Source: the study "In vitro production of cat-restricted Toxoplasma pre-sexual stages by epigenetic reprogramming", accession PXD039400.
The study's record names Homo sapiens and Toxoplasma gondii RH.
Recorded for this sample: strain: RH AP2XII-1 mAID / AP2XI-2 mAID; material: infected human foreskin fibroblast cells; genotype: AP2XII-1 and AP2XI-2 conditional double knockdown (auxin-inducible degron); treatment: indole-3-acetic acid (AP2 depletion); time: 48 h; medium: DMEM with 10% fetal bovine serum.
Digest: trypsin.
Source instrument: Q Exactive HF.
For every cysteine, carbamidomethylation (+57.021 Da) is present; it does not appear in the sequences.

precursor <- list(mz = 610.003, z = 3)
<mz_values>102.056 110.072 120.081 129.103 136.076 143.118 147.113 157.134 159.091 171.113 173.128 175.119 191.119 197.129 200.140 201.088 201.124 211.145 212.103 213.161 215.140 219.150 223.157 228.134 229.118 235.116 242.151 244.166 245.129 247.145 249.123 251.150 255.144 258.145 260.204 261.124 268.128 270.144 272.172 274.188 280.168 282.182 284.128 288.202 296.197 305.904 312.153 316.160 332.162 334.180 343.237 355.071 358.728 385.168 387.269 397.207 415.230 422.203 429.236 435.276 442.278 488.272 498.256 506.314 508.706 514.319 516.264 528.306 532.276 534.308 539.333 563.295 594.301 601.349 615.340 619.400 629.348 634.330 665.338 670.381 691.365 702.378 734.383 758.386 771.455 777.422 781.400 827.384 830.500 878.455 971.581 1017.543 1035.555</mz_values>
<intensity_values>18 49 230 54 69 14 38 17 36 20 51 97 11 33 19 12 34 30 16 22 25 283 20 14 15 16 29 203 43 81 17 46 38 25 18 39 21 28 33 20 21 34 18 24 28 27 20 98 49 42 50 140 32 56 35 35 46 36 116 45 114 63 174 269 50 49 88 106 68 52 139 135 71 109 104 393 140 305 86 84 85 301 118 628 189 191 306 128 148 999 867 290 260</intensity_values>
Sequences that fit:
1. HLLAAIPYAPFAGSFPR | 99%
Modified residues: none
Formula: C89H130N22O20
Share of listed intensity explained: 32%
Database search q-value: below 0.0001
Matched peaks: immonium H at 110.07, immonium F at 120.08, immonium Y at 136.08, y1 at 175.12, a2 at 223.16, y4-NH3^2 at 245.13, b2 at 251.15, y2-NH3 at 255.14, y2 at 272.17, AIP internal at 282.18, PYA internal at 332.16, b7^2 at 358.73, b4 at 435.28, b5 at 506.31, y5 at 563.30, b6 at 619.40, y6 at 634.33, y7 at 781.40, y8 at 878.46